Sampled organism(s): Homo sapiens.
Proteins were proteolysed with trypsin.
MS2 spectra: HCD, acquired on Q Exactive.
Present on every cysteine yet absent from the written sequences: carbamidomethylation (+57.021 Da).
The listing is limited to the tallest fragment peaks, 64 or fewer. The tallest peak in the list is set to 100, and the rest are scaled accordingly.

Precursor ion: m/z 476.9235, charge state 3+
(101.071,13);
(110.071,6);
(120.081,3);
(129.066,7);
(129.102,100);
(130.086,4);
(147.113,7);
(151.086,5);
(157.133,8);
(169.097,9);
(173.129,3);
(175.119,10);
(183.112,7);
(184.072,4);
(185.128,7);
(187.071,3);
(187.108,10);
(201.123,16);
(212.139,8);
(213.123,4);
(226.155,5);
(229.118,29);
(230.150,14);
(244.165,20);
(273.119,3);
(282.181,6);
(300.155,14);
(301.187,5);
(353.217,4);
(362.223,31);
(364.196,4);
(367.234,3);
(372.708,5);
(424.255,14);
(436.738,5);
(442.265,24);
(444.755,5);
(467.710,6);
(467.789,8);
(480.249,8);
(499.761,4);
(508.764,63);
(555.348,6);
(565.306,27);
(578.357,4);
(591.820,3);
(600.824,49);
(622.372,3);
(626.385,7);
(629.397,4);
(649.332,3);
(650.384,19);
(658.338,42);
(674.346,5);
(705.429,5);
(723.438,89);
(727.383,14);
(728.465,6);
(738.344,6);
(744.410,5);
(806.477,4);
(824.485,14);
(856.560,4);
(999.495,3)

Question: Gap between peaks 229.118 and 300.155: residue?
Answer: The residue matching the gap of 71.037 is alanine (A), residue mass 71.037.

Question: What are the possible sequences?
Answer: IDALGSGAPTSQRR
Confidence: very high
Other possibilities: n/a

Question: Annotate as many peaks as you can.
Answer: 101.071 imm. Q; 175.119 y1; 201.123 a2; 229.118 b2; 273.119 internal GSGA; 300.155 b3; 364.196 y6-NH3²⁺; 372.708 y6²⁺; 436.738 y8²⁺; 480.249 y9²⁺; 499.761 y10-H2O²⁺; 508.764 y10²⁺; 565.306 y11²⁺; 591.820 y12-H2O²⁺; 600.824 y12²⁺; 649.332 y13-H2O²⁺; 658.338 y13²⁺; 727.383 y6-NH3; 744.410 y6; 999.495 y10-NH3
Probable co-eluting peptide: KTPAIPTPK, charge 2, m/z 476.79; its peaks: 147.113 y1; 230.150 b2; 244.165 y2; 442.265 y4; 555.348 y5; 626.385 y6; 723.438 y7; 806.477 b8; 824.485 y8